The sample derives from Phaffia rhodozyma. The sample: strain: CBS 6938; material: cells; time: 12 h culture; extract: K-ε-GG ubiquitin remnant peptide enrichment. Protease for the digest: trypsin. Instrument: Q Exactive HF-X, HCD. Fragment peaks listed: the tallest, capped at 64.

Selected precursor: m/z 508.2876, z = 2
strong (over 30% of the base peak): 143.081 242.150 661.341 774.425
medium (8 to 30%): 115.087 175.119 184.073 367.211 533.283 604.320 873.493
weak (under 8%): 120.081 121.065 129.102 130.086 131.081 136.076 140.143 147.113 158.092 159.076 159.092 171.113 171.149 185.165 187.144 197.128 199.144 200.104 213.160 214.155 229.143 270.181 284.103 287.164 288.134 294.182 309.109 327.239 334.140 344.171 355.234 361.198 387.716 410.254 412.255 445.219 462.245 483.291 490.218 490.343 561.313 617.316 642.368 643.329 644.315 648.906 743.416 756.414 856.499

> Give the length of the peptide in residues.
9 residues long.

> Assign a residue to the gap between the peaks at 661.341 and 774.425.
The interval measures 113.084 and matches leucine or isoleucine (L/I), residue mass 113.084.

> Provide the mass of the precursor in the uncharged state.
It comes to 1014.561 Da, via (m/z − 1.00728) × 2.

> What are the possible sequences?
[+43.0058]-VVLGAATWR
Posterior probability: 0.90

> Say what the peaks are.
115.087: a1 | 143.081: b1 | 158.092: y1-NH3 | 159.092: imm W | 171.113: internal-LG | 175.119: y1 | 185.165: internal-VL-CO | 200.104: internal-GAA | 213.160: internal-VL | 214.155: a2 | 242.150: b2 | 270.181: internal-VLG | 288.134: internal-TW | 327.239: a3 | 344.171: y2-NH3 | 355.234: b3 | 361.198: y2 | 387.716: y7 2+ | 412.255: b4 | 445.219: y3-NH3 | 462.245: y3 | 483.291: b5 | 533.283: y4 | 604.320: y5 | 643.329: y6-H2O | 644.315: y6-NH3 | 661.341: y6 | 756.414: y7-H2O | 774.425: y7 | 873.493: y8

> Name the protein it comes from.
Elongation factor 3 (A0A0F7SH72), residues 901 to 909.